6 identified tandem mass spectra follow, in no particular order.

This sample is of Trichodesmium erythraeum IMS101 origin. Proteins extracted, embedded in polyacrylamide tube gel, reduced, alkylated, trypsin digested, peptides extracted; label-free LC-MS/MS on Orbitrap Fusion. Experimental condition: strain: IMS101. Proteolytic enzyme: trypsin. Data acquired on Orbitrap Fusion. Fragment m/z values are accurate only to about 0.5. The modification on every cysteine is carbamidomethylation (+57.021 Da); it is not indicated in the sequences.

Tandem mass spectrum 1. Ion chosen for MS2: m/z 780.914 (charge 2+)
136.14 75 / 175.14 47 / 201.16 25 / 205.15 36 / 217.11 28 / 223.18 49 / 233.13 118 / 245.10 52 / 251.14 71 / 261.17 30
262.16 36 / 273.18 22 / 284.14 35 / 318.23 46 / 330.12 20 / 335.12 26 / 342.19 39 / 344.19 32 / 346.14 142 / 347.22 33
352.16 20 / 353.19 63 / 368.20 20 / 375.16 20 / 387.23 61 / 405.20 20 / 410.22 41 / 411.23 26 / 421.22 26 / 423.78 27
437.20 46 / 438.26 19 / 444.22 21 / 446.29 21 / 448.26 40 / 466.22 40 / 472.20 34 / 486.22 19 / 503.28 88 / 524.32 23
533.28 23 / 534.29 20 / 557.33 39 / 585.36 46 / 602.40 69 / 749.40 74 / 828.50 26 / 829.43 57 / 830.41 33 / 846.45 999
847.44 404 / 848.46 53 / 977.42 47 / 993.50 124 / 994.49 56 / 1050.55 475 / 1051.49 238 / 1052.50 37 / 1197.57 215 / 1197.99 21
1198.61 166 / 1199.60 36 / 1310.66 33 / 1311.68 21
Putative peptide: YSLFGFPFVGALSR
Estimated confidence: firm
Next best: none
What each peak is:
* 175.14 = y1
* 262.16 = y2
* 446.29 = y4
* 503.28 = y5
* 602.40 = y6
* 749.40 = y7
* 846.45 = y8
* 423.78 = y8++
* 993.50 = y9
* 1050.55 = y10
* 1197.57 = y11
* 1310.66 = y12
* 251.14 = b2
* 245.10 = y2-NH3
* 486.22 = y5-NH3
* 585.36 = y6-NH3
* 828.50 = y8-H2O
* 829.43 = y8-NH3
* 233.13 = b2-H2O
* 346.14 = b3-H2O
* 223.18 = a2
* 830.41 = y8-NH3 iso1
* 847.44 = y8 iso1
* 994.49 = y9 iso1
* 1051.49 = y10 iso1
* 1311.68 = y12 iso1

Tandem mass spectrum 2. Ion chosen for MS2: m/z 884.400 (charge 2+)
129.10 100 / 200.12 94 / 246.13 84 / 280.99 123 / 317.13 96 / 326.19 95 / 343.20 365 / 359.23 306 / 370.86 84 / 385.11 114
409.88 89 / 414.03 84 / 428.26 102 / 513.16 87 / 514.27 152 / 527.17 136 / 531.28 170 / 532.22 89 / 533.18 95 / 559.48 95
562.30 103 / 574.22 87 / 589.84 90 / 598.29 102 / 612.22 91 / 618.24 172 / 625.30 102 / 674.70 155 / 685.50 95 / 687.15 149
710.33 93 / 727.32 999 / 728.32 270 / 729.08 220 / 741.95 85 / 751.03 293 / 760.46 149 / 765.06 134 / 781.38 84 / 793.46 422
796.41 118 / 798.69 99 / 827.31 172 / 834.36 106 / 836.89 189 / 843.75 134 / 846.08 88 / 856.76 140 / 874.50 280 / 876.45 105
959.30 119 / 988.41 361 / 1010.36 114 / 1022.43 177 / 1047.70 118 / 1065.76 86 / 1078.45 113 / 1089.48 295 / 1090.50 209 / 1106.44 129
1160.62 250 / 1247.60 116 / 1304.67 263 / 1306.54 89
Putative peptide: GDGSFGSATNFPVGDSPR
Estimated confidence: firm
Next best: none
What each peak is:
* 359.23 = y3
* 531.28 = y5
* 727.32 = y7
* 874.50 = y8
* 988.41 = y9
* 1089.48 = y10
* 1160.62 = y11
* 1247.60 = y12
* 1304.67 = y13
* 798.69 = y16++
* 317.13 = b4
* 514.27 = y5-NH3
* 710.33 = y7-NH3
* 728.32 = y7 iso1
* 1090.50 = y10 iso1

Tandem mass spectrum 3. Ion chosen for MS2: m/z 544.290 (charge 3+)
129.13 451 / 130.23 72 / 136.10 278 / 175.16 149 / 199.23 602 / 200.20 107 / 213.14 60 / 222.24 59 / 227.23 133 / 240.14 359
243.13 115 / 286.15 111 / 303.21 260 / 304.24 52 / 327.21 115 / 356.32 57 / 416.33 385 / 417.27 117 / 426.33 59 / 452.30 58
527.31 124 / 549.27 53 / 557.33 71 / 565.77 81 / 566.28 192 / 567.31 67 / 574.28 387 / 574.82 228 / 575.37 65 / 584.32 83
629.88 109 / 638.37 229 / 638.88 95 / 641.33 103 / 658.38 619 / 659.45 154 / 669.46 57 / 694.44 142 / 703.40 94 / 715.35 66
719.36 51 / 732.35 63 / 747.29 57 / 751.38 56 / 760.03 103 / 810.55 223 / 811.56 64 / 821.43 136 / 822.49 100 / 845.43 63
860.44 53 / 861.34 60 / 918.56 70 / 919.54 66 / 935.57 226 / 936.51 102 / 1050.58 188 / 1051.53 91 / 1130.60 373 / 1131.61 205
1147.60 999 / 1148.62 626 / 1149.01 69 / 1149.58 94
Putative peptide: IIEKPDNYNQIQR
Estimated confidence: firm
Next best: none
What each peak is:
* 175.16 = y1
* 303.21 = y2
* 416.33 = y3
* 658.38 = y5
* 821.43 = y6
* 935.57 = y7
* 1050.58 = y8
* 1147.60 = y9
* 574.28 = y9++
* 638.37 = y10++
* 227.23 = b2
* 356.32 = b3
* 810.55 = b7
* 286.15 = y2-NH3
* 527.31 = y4-NH3
* 641.33 = y5-NH3
* 918.56 = y7-NH3
* 1130.60 = y9-NH3
* 199.23 = a2
* 136.10 = imm Y
* 417.27 = y3 iso1
* 659.45 = y5 iso1
* 811.56 = b7 iso1
* 936.51 = y7 iso1
* 1051.53 = y8 iso1
* 1131.61 = y9-NH3 iso1
* 1148.62 = y9 iso1

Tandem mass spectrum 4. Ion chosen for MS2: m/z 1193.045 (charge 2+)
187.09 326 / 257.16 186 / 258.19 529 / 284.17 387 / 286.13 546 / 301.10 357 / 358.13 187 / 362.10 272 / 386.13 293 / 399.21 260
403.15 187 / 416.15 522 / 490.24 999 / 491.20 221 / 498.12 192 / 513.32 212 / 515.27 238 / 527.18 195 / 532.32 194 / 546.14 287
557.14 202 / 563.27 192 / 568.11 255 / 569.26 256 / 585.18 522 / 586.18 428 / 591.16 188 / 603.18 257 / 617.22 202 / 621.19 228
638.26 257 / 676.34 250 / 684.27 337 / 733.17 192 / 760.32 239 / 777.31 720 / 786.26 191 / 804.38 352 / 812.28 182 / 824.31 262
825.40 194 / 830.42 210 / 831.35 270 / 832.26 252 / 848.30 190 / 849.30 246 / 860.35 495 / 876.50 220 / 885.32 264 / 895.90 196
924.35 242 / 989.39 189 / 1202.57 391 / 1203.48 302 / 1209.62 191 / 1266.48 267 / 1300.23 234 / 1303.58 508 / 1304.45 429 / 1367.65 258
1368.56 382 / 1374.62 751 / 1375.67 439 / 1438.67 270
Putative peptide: VWNGEDFVATGGEVM[Oxidation]TWSQQK
Estimated confidence: firm
Next best: none
What each peak is:
* 403.15 = y3
* 490.24 = y4
* 676.34 = y5
* 777.31 = y6
* 924.35 = y7
* 1209.62 = y10
* 1266.48 = y11
* 1367.65 = y12
* 1438.67 = y13
* 286.13 = b2
* 848.30 = b7
* 257.16 = y2-H2O
* 386.13 = y3-NH3
* 569.26 = b5-NH3
* 830.42 = b7-H2O
* 831.35 = b7-NH3
* 258.19 = a2
* 684.27 = b6-NH3 or y12++
* 760.32 = y6-NH3 or y14-H2O++
* 491.20 = y4 iso1

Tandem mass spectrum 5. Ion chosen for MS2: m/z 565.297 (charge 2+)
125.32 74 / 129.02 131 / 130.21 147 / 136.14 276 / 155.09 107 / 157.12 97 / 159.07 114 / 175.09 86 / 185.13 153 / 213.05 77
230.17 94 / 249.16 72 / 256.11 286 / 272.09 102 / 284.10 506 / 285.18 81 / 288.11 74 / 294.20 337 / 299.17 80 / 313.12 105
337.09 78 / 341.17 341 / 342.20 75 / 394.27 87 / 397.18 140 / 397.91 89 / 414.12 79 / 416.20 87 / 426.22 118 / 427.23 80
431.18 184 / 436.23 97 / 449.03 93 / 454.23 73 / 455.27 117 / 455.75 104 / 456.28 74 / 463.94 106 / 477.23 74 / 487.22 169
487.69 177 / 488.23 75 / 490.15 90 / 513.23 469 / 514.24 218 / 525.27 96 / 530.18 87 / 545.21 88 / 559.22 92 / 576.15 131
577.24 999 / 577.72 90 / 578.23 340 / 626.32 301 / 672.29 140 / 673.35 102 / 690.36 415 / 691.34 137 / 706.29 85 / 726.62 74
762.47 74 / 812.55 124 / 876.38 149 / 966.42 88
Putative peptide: VGPWLPWM[Oxidation]K
Estimated confidence: firm
Next best: none
What each peak is:
* 294.20 = y2
* 577.24 = y4
* 690.36 = y5
* 876.38 = y6
* 487.22 = y7++
* 157.12 = b2
* 129.02 = a2 or y1-H2O
* 159.07 = imm W
* 691.34 = y5 iso1

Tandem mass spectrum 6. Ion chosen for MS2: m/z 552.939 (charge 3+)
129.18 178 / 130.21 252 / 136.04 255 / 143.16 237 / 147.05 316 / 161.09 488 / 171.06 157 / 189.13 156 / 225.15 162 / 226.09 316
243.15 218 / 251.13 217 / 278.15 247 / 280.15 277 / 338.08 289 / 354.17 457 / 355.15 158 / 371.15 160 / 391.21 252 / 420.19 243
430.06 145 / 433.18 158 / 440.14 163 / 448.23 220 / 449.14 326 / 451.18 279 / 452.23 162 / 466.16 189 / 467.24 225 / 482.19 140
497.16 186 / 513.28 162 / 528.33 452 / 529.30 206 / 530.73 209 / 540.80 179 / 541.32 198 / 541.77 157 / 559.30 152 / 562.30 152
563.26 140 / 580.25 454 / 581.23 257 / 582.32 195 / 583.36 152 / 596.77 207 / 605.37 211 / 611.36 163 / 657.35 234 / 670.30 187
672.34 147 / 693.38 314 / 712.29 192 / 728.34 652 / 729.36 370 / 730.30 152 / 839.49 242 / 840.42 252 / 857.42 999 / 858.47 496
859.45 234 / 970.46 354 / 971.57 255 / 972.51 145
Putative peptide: TSQNQQIEAEHLMK
Estimated confidence: firm
Next best: none
What each peak is:
* 147.05 = y1
* 278.15 = y2
* 391.21 = y3
* 528.33 = y4
* 657.35 = y5
* 728.34 = y6
* 857.42 = y7
* 970.46 = y8
* 189.13 = b2
* 559.30 = b5
* 171.06 = b2-H2O
* 670.30 = b6-NH3
* 161.09 = a2
* 529.30 = y4 iso1
* 729.36 = y6 iso1
* 858.47 = y7 iso1
* 971.57 = y8 iso1